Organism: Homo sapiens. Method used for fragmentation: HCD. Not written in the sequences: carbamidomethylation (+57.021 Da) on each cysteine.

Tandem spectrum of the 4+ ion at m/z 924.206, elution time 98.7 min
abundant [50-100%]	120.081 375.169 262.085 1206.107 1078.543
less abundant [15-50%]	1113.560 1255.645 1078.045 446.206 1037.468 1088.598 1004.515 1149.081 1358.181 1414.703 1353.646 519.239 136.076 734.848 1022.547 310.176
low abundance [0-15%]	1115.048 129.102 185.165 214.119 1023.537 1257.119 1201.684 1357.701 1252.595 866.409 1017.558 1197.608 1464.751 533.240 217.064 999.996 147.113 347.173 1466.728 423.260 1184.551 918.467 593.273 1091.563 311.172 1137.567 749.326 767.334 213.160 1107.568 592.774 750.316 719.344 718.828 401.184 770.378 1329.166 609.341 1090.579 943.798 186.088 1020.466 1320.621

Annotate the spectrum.
1022.547 → y8
1137.567 → y9 +D
1252.595 → y10 +D
1353.646 → y11 +T
1466.728 → y12 +L
1004.515 → y17++
1078.045 → y18++ +F
1113.560 → y19++ +A
1149.081 → y20++ +A
1206.107 → y21++ +N
1255.645 → y22++ +V
1329.166 → y23++ +F
1414.703 → y25++ +NG
262.085 → b2 +M(ox)N
375.169 → b3 +L
446.206 → b4 +A
533.240 → b5 +S
767.334 → b7 +SF
866.409 → b8 +V
1037.468 → b10 +NG
1184.551 → b11 +F
311.172 → b3-CH4SO
749.326 → b7-H2O
750.316 → b7-NH3
347.173 → a3
186.088 → int. NA
214.119 → int. VN
120.081 → immonium F
136.076 → immonium Y
1078.543 → y18++ isotope

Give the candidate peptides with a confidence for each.
M(ox)NLASSFVNGFVNAAFGQDKLLTDDGNKWLYKN
Match probability: 99%

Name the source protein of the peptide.
26S proteasome non-ATPase regulatory subunit 2 (PSMD2, Q13200), residues 370 to 402.